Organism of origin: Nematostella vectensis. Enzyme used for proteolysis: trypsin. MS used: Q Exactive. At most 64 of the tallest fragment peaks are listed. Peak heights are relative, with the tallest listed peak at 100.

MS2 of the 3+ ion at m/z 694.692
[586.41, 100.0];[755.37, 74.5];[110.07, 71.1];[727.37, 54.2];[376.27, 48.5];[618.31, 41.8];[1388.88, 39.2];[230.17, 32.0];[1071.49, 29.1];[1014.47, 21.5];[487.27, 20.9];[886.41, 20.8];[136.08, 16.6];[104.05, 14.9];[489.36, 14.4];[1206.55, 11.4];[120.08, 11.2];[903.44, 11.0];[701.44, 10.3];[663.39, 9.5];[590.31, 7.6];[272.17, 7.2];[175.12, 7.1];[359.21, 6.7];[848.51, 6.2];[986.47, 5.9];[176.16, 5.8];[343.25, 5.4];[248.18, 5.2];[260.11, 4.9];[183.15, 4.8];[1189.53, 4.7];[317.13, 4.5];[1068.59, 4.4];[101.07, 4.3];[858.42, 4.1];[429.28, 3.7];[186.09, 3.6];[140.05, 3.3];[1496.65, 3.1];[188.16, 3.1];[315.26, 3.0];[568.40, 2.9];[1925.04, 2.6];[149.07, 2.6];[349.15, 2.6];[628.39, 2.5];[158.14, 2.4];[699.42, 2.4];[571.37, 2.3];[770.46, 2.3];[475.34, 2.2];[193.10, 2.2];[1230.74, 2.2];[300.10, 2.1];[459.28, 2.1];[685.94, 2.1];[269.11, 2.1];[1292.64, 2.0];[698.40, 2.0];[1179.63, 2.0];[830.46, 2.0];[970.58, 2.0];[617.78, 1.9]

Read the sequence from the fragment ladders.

Precursor m/z 694.692 at 3+ works out to 2081.054 Da neutral mass.

y ladder, starting at 19.018 for water plus a proton, read from the C-terminus:
y1 376.27: +357.25 = K(+229.16)
y2 489.36: +113.09 = L/I
y3 586.41: +97.05 = P
y4 701.44: +115.03 = D
y5 848.51: +147.07 = F
y7 1068.59: +220.08 = a gap that may be G + Y (this step gives no order)
Delta mass, final y ion to intact peptide (MH+): 1013.47 = an unresolved gap

b series read N-terminus first; origin at a proton (1.007):
b1 359.21: +358.20 = E with the terminal +229.16
b2 487.27: +128.06 = Q
b3 618.31: +131.04 = M
b4 755.37: +137.06 = H
b5 886.41: +131.04 = M
b6 1014.47: +128.06 = Q
b7 1071.49: +57.02 = G
b? 1496.65: +425.16 = an unresolved gap
Last b -> MH+ - H2O (whole peptide): 567.40 = an unresolved gap

From b 1071.49, y 848.51 and the neutral mass: 163.07 = Y

Matched to [TMT6plex]-EQMHMQGYFDPLK[TMT6plex], 2081.048 Da calc. The masses do not tell L from I, so that choice is not read from the ladders.

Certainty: 0.99
Fragment annotation: 376.27 [y1], 489.36 [y2], 586.41 [y3], 701.44 [y4], 848.51 [y5], 1068.59 [y7], 359.21 [b1], 487.27 [b2], 618.31 [b3], 755.37 [b4], 886.41 [b5], 1014.47 [b6], 1071.49 [b7], 617.78 [b8^2], 1496.65 [b10], 568.40 [y3-18], 1179.63 [y8-17], 459.28 [a2], 590.31 [a3], 727.37 [a4], 858.42 [a5], 986.47 [a6], 186.09 [int QG], 260.11 [int QM], 269.11 [int MH], 317.13 [int MQG], 349.15 [int QGY], 101.07 [Imm-Q], 104.05 [Imm-M], 110.07 [Imm-H], 120.08 [Imm-F], 136.08 [Imm-Y], 230.17 [cleaved tag]